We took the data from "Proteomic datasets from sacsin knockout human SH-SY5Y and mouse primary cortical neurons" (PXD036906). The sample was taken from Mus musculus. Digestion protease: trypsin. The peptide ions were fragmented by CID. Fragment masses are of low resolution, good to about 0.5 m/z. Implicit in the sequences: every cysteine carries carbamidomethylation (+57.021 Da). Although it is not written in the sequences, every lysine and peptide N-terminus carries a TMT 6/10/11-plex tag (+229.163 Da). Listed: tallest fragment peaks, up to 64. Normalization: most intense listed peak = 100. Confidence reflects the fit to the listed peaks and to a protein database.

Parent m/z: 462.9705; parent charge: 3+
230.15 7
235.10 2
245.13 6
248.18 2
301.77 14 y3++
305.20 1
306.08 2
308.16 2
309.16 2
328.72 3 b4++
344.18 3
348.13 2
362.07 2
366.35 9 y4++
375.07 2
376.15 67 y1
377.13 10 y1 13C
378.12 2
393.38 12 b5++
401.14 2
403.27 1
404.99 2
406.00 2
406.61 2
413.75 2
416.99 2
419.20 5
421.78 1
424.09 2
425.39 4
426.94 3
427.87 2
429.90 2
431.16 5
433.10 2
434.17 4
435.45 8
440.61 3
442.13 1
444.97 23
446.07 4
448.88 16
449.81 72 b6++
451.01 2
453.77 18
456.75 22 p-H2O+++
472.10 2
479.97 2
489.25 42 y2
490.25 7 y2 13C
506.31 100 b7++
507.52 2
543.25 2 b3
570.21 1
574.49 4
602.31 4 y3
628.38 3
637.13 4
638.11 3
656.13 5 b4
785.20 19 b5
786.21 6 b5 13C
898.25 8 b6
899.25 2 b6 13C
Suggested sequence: AELLEIIK
How sure: 99%
Modified residues: only the fixed ones
Formula: C59[13C]8H117N11[15N]2O17
Theoretical neutral mass: 1385.8899 Da
Error: -0.2 ppm
Share of listed intensity explained: 70%
Backbone bonds with an ion: 5 of 7
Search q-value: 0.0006
Source protein: Putative pre-mRNA-splicing factor ATP-dependent RNA helicase DHX32 (Dhx32, Q8BZS9)
Protein positions: 590-597
Precursor neutral mass: 1385.890 Da